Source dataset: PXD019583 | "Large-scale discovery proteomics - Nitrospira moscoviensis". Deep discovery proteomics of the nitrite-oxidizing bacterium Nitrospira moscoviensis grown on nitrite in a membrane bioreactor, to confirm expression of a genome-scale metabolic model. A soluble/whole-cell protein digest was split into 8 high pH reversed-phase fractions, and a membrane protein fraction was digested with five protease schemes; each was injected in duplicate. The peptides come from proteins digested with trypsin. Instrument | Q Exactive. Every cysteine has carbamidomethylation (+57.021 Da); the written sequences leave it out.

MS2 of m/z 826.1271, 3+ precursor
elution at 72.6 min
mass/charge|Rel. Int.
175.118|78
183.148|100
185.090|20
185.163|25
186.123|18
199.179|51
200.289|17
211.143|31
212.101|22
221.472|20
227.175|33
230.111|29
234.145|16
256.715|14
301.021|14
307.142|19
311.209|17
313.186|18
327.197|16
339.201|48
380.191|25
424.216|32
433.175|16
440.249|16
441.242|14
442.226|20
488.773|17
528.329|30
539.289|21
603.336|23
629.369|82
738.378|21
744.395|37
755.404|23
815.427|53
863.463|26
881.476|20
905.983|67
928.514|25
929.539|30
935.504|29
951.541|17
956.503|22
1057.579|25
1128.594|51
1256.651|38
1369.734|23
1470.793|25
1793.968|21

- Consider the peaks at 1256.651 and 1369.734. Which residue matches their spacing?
  A difference of 113.083 is observed; it matches leucine or isoleucine (L/I), residue mass 113.084.

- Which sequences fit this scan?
  1. LIPIQTPSGVTIQAEIADTPQKR (confidence 99%)

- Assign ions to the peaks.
  * 175.12 = y1
* 528.33 = y4
* 629.37 = y5
* 744.40 = y6
* 815.43 = y7
* 928.51 = y8
* 1128.59 = y10
* 1256.65 = y11
* 1369.73 = y12
* 1470.79 = y13
* 905.98 = y17^2
* 956.50 = y18^2
* 227.18 = b2
* 199.18 = a2
* 183.15 = internal IP-CO
* 185.09 = internal PS
* 211.14 = internal IP
* 212.10 = internal QT-H2O
* 230.11 = internal QT
* 313.19 = internal IQA
* 339.20 = internal PIQ
* 440.25 = internal PIQT
* 442.23 = internal IQAE

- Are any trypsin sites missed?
  1 altogether: after K22.